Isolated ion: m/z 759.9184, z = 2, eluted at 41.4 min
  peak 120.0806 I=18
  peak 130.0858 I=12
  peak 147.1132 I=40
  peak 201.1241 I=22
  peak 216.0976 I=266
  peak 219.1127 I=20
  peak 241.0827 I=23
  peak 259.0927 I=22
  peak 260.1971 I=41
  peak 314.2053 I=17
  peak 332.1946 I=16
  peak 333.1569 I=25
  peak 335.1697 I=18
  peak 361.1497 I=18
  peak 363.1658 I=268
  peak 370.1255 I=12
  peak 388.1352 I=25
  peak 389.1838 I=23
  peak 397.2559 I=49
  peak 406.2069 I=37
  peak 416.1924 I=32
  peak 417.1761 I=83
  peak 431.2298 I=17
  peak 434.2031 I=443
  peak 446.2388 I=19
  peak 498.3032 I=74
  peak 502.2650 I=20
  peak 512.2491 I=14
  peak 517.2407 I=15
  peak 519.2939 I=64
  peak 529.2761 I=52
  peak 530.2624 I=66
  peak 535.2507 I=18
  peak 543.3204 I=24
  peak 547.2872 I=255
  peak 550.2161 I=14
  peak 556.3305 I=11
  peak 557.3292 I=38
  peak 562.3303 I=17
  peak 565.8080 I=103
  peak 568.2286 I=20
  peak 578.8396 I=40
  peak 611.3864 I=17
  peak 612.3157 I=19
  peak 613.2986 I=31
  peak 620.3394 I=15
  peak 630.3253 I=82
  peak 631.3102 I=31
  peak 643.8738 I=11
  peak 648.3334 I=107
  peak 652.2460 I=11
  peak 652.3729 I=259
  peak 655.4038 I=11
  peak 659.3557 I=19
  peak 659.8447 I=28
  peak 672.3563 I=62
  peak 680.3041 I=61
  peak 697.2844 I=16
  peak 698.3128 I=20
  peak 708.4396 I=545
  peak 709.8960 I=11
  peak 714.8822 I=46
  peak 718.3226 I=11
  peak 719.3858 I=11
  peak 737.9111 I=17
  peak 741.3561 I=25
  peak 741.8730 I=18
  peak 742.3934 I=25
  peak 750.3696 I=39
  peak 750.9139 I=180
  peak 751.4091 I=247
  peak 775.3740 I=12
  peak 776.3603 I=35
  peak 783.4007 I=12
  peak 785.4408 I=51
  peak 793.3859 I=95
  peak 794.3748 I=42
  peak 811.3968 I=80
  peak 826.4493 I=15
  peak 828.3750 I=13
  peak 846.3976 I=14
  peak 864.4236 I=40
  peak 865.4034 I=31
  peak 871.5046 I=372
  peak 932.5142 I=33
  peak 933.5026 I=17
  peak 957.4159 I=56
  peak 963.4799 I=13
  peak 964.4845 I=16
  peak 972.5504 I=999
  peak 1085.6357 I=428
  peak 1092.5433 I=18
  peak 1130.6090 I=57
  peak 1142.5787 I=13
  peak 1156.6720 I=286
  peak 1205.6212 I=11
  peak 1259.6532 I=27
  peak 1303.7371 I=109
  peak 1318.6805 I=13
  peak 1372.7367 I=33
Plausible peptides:
#1 TNFAITYPITHLK (0.99)
Mods: none; Elemental formula: C72H111N17O19; Theoretical neutral mass: 1517.8242 Da; Precursor mass error: -1.3 ppm; Observed mass: 1517.822 Da; Residues the ladder does not order: T1-N2
Interpreted peaks:
- y8+, 972.5504
- y6+, 708.4396
- b4+, 434.2031
- y9+, 1085.6357
- y7+, 871.5046
- y10+, 1156.6720
- b3+, 363.1658
- b2+, 216.0976
- y11++, 652.3729
- b5+, 547.2872
- prec-NH3++, 751.4091
- prec-H2O++, 750.9139
- y11+, 1303.7371
- b6+, 648.3334
- b7-H2O+, 793.3859
- b4-NH3+, 417.1761
- b11++, 630.3253
- b7+, 811.3968
- y4+, 498.3032
- b5-NH3+, 530.2624
- a5+, 519.2939
- b5-H2O+, 529.2761
- y3+, 397.2559
- b7-NH3+, 794.3748
- y2+, 260.1971
- y1+, 147.1132
- y10++, 578.8396
- a4+, 406.2069
- b12+, 1372.7367
- b4-H2O+, 416.1924
- b6-NH3+, 631.3102
- int(NFA), 333.1569
- y9++, 543.3204
- int(FA), 219.1127
- int(NFAI), 446.2388
- a3+, 335.1697
- immonium F, 120.0806
- int(PITHL), 562.3303
- y5+, 611.3864
- int(FAI), 332.1946
- a6+, 620.3394
- a7+, 783.4007
- y1-NH3+, 130.0858

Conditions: Experimental condition: run type: standard. Fragmentation = HCD. These are synthetic peptides, not a digest.